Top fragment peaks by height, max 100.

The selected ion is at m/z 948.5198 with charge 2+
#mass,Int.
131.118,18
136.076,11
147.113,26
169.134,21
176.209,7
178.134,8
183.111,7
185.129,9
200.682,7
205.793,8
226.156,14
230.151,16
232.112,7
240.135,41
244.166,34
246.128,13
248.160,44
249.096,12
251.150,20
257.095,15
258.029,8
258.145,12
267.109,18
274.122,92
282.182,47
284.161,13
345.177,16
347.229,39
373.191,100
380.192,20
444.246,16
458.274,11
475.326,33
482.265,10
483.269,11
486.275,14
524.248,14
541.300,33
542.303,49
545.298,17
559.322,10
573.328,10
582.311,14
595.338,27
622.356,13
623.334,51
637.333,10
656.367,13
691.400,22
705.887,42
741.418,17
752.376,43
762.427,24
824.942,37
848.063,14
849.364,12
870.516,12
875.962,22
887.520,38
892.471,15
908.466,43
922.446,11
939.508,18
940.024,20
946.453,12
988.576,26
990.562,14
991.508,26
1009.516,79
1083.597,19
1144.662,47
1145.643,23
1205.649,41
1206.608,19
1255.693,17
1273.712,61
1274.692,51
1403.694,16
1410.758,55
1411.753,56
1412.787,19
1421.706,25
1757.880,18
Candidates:
#1 LC[+57.0215]VLHEK[+27.9949]TPVSEKVTK 0.90
Elemental formula: C83H142N22O26S
Bonds covered: 12 of 15
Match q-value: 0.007
Protein match: Albumin (ALB, P02769)
Location: 483-498
Protein's organism: Bos taurus
Observed mass: 1895.025 Da
Ion assignments:
mz,ion
373.19,b(3)
274.12,b(2)
1009.52,b(8)
1273.71,y(11)
1411.75,y(12) iso1
1410.76,y(12)
623.33,b(5)
1144.66,y(10)
248.16,y(2)
908.47,b(7)
752.38,b(6)
705.89,y(12)²⁺
1205.65,b(10)
240.14,int K[+27.9949]T-H2O
347.23,y(3)
887.52,y(8)
824.94,b(14)²⁺
475.33,y(4)
541.30,int PVSEK
595.34,a(5)
991.51,b(8)-H2O
988.58,y(9)
147.11,y(1)
1421.71,b(12)
762.43,y(13)²⁺
691.40,y(6)
251.15,int LH
380.19,int LHE
939.51,p-H2O²⁺
267.11,int HE
1255.69,y(11)-H2O
444.25,int VSEK
230.15,y(2)-H2O
345.18,int SEK
1403.69,b(12)-H2O
486.28,b(4)
524.25,int HEK[+27.9949]T
284.16,int PVS
246.13,a(2)
258.15,int K[+27.9949]T

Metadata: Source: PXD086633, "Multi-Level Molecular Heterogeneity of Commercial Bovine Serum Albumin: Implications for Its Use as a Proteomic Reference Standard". The sample comes from Bos taurus. The sample: material: commercial serum albumin preparation; commercial source: VWR; extract: reduced, carbamidomethylated, trypsin digest. Proteins were digested with trypsin. Spectra from Q Exactive, fragmentation method HCD.